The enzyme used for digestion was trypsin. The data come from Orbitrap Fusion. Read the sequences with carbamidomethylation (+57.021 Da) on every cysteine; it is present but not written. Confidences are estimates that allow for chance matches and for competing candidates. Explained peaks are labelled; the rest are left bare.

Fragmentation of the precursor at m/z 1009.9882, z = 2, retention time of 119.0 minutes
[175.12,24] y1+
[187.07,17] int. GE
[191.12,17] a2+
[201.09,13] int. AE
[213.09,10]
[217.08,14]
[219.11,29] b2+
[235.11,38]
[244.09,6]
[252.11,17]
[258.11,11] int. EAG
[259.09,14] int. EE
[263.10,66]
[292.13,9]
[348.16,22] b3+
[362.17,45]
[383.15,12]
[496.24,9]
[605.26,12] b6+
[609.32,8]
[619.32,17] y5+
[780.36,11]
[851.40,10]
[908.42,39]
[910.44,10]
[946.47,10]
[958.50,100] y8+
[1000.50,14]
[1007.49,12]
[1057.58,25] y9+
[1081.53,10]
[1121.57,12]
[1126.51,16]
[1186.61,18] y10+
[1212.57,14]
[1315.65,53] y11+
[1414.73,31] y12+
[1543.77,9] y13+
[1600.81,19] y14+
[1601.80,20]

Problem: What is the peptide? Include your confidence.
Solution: FAEAGEVEEVPLEAMIER, confident

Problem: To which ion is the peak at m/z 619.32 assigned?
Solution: You are looking at y5+ at m/z 619.32, which corresponds to the last 5 residues (AMIER), charge 1+.